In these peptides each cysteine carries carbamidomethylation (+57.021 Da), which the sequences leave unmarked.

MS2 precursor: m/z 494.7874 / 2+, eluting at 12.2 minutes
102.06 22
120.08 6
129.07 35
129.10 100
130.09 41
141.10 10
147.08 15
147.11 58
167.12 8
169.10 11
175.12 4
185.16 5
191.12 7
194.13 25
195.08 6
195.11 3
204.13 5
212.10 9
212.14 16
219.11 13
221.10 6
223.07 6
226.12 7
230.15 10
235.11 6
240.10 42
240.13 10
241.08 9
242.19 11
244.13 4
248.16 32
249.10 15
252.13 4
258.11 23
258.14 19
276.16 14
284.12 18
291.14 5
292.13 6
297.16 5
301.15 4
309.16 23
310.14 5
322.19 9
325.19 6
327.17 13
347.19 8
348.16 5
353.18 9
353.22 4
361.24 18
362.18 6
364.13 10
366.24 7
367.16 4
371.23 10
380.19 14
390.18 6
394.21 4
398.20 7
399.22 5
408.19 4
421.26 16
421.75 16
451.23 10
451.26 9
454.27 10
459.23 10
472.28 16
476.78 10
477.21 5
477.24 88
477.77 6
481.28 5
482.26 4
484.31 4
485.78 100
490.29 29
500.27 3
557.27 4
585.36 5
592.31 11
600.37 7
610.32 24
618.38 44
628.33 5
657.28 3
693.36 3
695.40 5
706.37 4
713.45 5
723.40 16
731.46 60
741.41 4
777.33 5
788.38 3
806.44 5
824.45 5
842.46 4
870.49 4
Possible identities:
#1 EQLKELTK (high, 99%)
Modified residues: none
Calculated monoisotopic mass: 987.5601 Da
Error: +0.2 ppm
Intensity explained: 57%
Cleavages seen: 6 of 7
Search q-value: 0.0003
Measured neutral mass: 987.560 Da
Residues the ladder does not order: E1-Q2
Peak labels: {"a1": 102.06, "y1-H2O": 129.10, "y1-NH3": 130.09, "y1": 147.11, "y2-H2O": 230.15, "b2-H2O": 240.10, "KE-H2O internal": 240.13, "b2-NH3": 241.08, "LK internal": 242.19, "y2": 248.16, "b2": 258.11, "KE internal": 258.14, "b3-H2O": 353.18, "LKE-H2O internal": 353.22, "y3": 361.24, "y6++": 366.24, "LKE internal": 371.23, "y7-H2O++": 421.26, "y7-NH3++": 421.75, "y4-H2O": 472.28, "b4-H2O": 481.28, "b4-NH3": 482.26, "LKEL internal": 484.31, "parent-H2O++": 485.78, "y4": 490.29, "y5-H2O": 600.37, "b5-H2O": 610.32, "y5": 618.38, "b5": 628.33, "y6-H2O": 713.45, "b6-H2O": 723.40, "y6": 731.46, "b6": 741.41, "b7-H2O": 824.45, "b7": 842.46}

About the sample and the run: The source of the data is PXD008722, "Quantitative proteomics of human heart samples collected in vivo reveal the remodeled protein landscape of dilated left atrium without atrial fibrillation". Organism of origin: Homo sapiens. The digesting enzyme was trypsin. The mass spectrometer used was Q Exactive, with HCD as the fragmentation method.